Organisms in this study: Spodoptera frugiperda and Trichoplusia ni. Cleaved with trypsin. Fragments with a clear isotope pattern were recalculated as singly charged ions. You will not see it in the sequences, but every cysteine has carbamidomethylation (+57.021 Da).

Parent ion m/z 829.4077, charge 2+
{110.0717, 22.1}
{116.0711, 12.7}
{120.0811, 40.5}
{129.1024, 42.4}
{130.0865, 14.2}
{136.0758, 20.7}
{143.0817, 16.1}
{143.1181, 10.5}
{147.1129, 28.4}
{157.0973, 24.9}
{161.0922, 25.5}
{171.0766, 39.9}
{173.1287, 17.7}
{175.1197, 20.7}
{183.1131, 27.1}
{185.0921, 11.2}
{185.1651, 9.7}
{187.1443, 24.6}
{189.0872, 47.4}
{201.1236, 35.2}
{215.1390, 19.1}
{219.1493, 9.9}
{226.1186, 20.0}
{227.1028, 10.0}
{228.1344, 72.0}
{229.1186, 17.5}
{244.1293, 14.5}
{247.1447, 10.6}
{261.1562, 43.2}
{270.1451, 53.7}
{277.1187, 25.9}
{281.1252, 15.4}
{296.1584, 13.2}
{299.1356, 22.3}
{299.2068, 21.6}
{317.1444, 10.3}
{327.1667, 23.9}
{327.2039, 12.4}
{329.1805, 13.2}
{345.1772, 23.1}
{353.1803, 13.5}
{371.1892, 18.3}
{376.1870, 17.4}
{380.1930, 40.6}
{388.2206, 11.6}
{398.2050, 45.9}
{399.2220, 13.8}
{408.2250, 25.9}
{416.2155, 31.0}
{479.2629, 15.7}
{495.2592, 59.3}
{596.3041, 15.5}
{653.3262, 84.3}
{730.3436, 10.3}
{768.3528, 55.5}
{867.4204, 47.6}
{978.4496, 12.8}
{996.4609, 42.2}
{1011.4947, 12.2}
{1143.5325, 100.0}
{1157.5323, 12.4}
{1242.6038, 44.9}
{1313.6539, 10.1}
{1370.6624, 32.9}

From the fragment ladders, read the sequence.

The precursor at m/z 829.4077 with charge 2+ has a neutral mass of 1656.801 Da.

With water plus a proton (19.018) as the starting point, the y ladder from the C-terminus reads:
y1 147.1129: +128.0951 = K
y2 261.1562: +114.0433 = N
y3 408.2250: +147.0688 = F
y4 495.2592: +87.0342 = S
y5 596.3041: +101.0449 = T
y6 653.3262: +57.0221 = G
y7 768.3528: +115.0266 = D
y8 867.4204: +99.0676 = V
y9 996.4609: +129.0405 = E
y10 1143.5325: +147.0716 = F
y11 1242.6038: +99.0713 = V
y ion 1370.6624: +128.0586 = a gap that may be Q, or A + G (this step gives no order)
What is left from the last y ion to MH+: 287.15 = a gap that may be M + R, or T + W (this step gives no order)

The b series goes from the N-terminus, and its starting value is a proton (1.007):
b2 189.0872: +188.0799 = a gap that may be G + M, or S + T (this step gives no order)
b ion 345.1772: +156.0900 = a gap that may be R, or G + V (this step gives no order)
b ion 416.2155: +71.0383 = A

From b 189.0872, y 1370.6624 and the neutral mass: 99.07 = V
From b 345.1772, y 1370.6624 and the neutral mass: 57.02 = G

So far the sequence reads (188.0799 Da)VGAVFEVDGTSFNK, with masses in place of the unread parts.

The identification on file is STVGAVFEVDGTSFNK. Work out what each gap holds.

188.0799: ST, 188.080 by calculation
Calculated mass 1656.800 Da; observed 1656.801 Da.

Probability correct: 99%
Peak assignments:
  147.1129 y1 +K
  261.1562 y2 +N
  408.2250 y3 +F
  495.2592 y4 +S
  596.3041 y5 +T
  653.3262 y6 +G
  768.3528 y7 +D
  867.4204 y8 +V
  996.4609 y9 +E
  1143.5325 y10 +F
  1242.6038 y11 +V
  1370.6624 y13 +GA
  189.0872 b2 +ST
  345.1772 b4 +VG
  416.2155 b5 +A
  129.1024 y1-H2O
  130.0865 y1-NH3
  244.1293 y2-NH3
  978.4496 y9-H2O
  171.0766 b2-H2O
  270.1451 b3-H2O
  327.1667 b4-H2O
  398.2050 b5-H2O
  161.0922 a2
  388.2206 a5
  157.0973 int VG
  173.1287 int TV-CO
  183.1131 int TV-H2O
  201.1236 int TV
  219.1493 int VF-CO
  228.1344 int VGA
  229.1186 int EV
  247.1447 int VF
  277.1187 int FE
  327.2039 int VGAV
  329.1805 int TVGA
  376.1870 int VFE
  120.0811 imm. F